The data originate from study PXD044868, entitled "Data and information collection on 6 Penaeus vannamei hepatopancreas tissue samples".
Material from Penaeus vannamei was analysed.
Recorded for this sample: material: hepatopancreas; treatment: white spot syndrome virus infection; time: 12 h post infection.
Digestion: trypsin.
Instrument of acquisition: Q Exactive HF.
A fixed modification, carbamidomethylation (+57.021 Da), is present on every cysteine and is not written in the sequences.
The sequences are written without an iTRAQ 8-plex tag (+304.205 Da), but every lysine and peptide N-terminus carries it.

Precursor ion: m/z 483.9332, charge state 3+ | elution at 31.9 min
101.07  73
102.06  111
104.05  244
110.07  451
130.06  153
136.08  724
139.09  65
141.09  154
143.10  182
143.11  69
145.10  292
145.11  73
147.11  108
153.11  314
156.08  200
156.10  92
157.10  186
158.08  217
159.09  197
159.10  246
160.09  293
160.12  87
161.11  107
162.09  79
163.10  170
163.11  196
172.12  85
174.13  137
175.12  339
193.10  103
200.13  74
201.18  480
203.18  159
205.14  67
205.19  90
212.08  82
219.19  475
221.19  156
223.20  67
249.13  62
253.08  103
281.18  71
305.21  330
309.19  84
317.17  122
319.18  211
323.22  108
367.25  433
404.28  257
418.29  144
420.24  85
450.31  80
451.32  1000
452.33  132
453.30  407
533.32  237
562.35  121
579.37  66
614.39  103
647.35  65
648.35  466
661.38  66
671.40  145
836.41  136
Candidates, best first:
1. VEDMGYK [98%]
Molecular formula: C50[13C]14H104N14[15N]2O19S | Calculated monoisotopic mass: 1448.7795 Da | Intensity explained: 28% | Backbone bonds with an ion: 6 of 6 | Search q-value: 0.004 | From protein: Acyl-coenzyme A oxidase (C7M84_015234, A0A423UBG8) | Protein positions: 277-283 | Observed mass: 1448.778 Da | Stretches of unproven order: none
Matched peaks:
102.06  E immonium
104.05  M immonium
136.08  Y immonium
404.28  b1
451.32  y1
533.32  b2
614.39  y2
648.35  b3
671.40  y3
836.41  b5